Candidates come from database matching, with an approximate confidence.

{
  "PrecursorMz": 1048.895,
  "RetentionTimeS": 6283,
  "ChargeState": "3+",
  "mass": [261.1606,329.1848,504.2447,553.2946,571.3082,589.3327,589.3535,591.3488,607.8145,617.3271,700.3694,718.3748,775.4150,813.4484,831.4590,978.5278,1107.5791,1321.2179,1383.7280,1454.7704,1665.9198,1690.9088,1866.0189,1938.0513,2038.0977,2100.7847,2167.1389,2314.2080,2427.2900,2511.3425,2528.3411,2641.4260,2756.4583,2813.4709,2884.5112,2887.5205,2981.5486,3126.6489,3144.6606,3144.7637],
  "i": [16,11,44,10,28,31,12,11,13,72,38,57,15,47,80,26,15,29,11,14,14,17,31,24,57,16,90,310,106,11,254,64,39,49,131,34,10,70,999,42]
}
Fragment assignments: y5 589.3535, y7 775.4150, y13 1383.7280, y14 1454.7704, y18 1866.0189, y20 2038.0977, y21 2167.1389, y22 2314.2080, y23 2427.2900, y24 2528.3411, y25 2641.4260, y25++ 1321.2179, y26 2756.4583, y27 2813.4709, y28 2884.5112, b2 261.1606, b5 504.2447, b6 617.3271, b7 718.3748, b8 831.4590, b9 978.5278, b10 1107.5791, b16 1690.9088, b7-H2O 700.3694, b8-H2O 813.4484, b29-NH3 2981.5486, a6 589.3327, precursor 3144.6606
Top candidate: FLAGDITIFETAQALVAAVHMVAADLETVK - 0.90
Formula: C143H230N34O43S
Cleavages seen: 14 of 29
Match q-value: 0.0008
Precursor neutral mass: 3143.663 Da
Order not fixed by the main ion series: F1-L2, T11-A12, Q13-V16, A18-A23, A24-D25, L26-K30

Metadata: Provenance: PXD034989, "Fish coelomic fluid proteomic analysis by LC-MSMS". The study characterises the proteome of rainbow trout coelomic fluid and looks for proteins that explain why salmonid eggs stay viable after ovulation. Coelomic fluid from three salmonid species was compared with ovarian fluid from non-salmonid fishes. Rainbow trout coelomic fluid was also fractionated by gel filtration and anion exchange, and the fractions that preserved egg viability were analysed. The peptides come from proteins digested with trypsin. Source instrument: timsTOF Pro.